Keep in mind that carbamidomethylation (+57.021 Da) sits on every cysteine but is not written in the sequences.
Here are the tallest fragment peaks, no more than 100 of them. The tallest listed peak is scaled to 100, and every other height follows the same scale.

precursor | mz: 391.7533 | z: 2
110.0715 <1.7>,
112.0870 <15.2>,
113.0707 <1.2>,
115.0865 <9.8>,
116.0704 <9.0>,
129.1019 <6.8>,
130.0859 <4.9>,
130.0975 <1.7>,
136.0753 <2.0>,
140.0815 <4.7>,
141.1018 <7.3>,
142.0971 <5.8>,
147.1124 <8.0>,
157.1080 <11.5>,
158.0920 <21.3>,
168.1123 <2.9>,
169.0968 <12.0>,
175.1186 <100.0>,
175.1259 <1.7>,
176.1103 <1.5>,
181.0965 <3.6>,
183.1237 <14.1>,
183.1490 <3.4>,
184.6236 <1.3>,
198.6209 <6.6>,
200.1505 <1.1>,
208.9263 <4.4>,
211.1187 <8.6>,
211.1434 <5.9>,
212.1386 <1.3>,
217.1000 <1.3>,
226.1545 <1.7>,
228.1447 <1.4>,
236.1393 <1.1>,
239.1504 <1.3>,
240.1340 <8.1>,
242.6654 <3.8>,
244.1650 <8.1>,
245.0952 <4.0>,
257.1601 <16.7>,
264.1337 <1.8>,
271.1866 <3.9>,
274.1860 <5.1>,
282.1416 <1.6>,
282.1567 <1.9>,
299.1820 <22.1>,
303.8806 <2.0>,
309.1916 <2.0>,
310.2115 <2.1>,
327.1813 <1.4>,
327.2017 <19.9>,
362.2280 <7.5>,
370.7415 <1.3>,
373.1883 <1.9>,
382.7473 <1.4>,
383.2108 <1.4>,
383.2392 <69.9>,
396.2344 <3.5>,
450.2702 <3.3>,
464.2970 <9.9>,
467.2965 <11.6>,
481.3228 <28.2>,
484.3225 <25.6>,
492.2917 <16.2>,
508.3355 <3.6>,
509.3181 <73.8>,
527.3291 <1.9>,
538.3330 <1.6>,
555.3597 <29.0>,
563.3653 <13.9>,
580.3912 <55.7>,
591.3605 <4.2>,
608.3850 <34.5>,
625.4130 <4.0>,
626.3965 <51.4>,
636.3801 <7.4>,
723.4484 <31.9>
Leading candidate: RAAPLVR
Estimated confidence: 0.99
PTMs: none
Formula: C34H63N13O8
Calculated mass: 781.4923 Da
Error: -0.3 ppm
Explained intensity: 75%
Bonds covered: 6 of 6
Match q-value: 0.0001
Labelled peaks: 112.0870 [imm. R-NH3] | 141.1018 [internal AP-CO] | 157.1080 [y1-H2O] | 158.0920 [y1-NH3] | 169.0968 [internal AP] | 175.1186 [y1] | 183.1490 [internal PL-CO] | 198.6209 [b4^2] | 200.1505 [a2] | 211.1187 [b2-NH3] | 211.1434 [internal PL] | 228.1447 [b2] | 240.1340 [internal AAP] | 242.6654 [y4^2] | 257.1601 [y2-NH3] | 271.1866 [a3] | 274.1860 [y2] | 282.1567 [b3-NH3] | 299.1820 [b3] | 310.2115 [internal PLV] | 382.7473 [precursor-H2O^2] | 383.2392 [precursor-NH3^2] | 396.2344 [b4] | 467.2965 [y4-NH3] | 481.3228 [a5] | 484.3225 [y4] | 492.2917 [b5-NH3] | 509.3181 [b5] | 538.3330 [y5-NH3] | 555.3597 [y5] | 580.3912 [a6] | 591.3605 [b6-NH3] | 608.3850 [b6] | 626.3965 [y6]

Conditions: The sample was sourced from Homo sapiens. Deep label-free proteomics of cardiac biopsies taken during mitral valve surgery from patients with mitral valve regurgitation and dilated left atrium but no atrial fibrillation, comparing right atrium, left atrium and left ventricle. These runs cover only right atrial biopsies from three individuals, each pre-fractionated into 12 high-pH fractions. Proteins were digested with trypsin. Fragment spectra were generated by HCD and measured on Q Exactive.